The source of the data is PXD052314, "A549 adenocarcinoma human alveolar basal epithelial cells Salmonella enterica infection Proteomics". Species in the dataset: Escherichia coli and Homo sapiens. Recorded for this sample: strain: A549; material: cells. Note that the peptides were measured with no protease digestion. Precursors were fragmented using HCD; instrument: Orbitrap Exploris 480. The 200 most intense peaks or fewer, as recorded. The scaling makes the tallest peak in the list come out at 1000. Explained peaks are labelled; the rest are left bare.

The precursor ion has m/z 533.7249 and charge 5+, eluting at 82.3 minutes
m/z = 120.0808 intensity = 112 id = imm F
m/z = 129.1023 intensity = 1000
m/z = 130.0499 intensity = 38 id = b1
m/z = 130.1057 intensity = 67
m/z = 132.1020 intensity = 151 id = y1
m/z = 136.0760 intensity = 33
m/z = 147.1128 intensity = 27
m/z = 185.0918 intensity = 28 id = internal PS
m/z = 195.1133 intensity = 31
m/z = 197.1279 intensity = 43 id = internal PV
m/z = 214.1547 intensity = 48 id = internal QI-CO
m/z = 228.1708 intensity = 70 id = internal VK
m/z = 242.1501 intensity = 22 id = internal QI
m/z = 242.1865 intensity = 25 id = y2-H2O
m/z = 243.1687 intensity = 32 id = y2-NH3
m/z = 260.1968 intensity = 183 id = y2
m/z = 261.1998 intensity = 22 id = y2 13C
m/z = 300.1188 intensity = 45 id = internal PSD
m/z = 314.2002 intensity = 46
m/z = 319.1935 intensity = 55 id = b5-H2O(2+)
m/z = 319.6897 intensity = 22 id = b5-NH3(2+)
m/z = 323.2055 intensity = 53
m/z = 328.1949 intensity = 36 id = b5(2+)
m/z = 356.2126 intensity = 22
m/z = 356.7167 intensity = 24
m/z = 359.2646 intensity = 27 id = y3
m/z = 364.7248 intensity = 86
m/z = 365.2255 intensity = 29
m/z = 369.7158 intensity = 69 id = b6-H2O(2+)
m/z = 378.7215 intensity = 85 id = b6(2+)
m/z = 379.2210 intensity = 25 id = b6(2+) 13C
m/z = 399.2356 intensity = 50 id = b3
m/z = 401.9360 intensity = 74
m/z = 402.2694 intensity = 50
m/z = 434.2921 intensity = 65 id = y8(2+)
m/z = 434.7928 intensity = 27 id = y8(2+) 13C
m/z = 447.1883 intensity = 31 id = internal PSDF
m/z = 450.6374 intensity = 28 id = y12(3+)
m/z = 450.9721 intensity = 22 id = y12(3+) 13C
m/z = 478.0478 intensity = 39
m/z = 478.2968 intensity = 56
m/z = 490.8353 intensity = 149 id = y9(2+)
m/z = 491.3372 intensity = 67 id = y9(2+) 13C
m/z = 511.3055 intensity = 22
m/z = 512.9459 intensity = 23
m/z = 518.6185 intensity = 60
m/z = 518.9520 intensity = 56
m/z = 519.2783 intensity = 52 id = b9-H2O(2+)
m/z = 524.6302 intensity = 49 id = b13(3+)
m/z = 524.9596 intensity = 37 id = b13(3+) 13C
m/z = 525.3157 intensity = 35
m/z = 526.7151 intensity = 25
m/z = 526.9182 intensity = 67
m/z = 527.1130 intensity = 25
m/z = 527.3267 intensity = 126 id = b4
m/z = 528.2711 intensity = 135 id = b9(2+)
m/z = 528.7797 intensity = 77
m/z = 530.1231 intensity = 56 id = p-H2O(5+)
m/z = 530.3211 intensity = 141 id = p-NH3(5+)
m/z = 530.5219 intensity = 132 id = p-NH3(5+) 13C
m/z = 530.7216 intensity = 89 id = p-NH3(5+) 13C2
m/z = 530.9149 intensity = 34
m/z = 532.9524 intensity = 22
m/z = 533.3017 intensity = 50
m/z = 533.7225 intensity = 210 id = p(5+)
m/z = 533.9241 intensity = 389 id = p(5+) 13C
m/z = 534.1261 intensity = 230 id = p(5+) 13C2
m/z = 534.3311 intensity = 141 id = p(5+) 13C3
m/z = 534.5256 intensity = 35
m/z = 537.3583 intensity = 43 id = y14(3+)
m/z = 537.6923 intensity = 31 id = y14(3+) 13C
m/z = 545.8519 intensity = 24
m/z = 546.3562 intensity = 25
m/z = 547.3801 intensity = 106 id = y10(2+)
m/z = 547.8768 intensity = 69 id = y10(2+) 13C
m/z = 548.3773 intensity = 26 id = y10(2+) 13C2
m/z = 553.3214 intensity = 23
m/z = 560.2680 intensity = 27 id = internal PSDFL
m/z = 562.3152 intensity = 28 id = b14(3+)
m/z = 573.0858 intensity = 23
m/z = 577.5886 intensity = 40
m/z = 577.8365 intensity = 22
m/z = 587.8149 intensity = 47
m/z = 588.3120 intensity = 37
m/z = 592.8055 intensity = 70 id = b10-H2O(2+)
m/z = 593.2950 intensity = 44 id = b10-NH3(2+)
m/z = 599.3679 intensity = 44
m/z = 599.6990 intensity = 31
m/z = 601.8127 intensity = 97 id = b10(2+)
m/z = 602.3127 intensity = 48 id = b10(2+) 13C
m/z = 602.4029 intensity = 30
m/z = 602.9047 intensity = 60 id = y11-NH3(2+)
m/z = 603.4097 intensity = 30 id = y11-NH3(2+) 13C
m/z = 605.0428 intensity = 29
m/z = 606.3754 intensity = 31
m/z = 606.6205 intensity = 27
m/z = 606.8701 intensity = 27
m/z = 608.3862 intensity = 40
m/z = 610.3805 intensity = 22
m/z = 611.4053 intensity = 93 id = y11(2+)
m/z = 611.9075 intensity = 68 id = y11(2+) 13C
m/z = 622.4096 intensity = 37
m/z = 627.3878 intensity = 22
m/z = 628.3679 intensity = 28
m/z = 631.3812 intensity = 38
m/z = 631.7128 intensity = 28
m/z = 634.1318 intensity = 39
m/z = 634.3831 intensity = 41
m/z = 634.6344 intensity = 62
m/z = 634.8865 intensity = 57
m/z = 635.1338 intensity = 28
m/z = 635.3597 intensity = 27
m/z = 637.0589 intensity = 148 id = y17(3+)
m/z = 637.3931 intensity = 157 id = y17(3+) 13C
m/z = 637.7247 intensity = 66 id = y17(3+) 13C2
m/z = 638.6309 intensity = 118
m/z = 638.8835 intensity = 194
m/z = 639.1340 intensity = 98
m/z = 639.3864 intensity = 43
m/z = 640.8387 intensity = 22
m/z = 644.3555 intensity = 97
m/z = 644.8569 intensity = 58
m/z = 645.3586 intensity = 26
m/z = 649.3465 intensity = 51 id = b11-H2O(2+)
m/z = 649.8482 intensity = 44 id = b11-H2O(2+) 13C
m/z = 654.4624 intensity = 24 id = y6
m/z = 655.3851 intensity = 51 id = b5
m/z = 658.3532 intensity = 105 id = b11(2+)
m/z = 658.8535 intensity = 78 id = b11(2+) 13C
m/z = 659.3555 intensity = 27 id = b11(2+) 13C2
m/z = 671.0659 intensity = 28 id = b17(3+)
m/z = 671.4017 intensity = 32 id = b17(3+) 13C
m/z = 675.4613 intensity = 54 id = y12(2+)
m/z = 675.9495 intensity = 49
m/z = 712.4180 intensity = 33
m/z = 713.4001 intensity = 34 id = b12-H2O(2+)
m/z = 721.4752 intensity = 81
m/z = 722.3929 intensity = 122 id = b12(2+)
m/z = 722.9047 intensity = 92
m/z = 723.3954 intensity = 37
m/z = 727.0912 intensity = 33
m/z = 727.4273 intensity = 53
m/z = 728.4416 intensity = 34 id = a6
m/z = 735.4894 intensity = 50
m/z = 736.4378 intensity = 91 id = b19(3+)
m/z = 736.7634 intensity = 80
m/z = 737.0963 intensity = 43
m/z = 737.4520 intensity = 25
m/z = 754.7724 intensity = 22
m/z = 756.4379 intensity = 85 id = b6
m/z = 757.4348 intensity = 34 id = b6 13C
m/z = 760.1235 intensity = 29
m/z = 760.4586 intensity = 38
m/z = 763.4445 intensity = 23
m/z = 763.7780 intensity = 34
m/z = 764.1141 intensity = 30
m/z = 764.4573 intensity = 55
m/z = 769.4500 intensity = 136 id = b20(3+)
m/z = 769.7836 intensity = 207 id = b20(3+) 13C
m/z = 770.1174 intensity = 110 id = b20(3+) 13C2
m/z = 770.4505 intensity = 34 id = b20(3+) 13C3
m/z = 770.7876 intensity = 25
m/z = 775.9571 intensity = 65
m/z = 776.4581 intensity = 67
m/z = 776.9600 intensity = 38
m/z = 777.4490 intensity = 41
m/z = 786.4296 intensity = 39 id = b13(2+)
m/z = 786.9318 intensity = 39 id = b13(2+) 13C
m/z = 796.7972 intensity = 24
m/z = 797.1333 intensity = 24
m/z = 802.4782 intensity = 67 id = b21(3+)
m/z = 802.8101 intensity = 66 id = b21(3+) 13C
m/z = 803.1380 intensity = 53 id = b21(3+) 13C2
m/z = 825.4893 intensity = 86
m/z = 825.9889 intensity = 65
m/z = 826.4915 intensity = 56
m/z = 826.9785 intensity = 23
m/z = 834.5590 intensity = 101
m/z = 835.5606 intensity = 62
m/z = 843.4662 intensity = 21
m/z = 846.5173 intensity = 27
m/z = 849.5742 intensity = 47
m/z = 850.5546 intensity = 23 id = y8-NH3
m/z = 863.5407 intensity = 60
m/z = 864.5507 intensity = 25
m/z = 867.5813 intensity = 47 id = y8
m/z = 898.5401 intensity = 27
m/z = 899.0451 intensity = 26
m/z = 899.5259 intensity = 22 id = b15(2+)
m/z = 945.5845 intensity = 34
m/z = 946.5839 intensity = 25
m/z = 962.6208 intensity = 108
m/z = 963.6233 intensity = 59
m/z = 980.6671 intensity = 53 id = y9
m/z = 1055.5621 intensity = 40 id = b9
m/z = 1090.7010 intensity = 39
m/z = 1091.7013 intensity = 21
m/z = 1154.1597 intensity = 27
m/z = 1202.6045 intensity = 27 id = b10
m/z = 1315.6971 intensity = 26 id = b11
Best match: (ac)-SLRKQTPSDFLKQIIGRPVVVKL
Probability: 0.99
Mods: acetylation on the N-terminus
Formula: C122H210N34O32
Monoisotopic mass: 2663.5850 Da
Mass error: +1.2 ppm
Protein: U6 snRNA-associated Sm-like protein LSm6 (LSM6, P62312)
Location: 2-24
Taxon: Homo sapiens
Measured neutral mass: 2663.588 Da
Order not fixed by the main ion series: L2-R3, P7-D9, G16-R17, P18-V19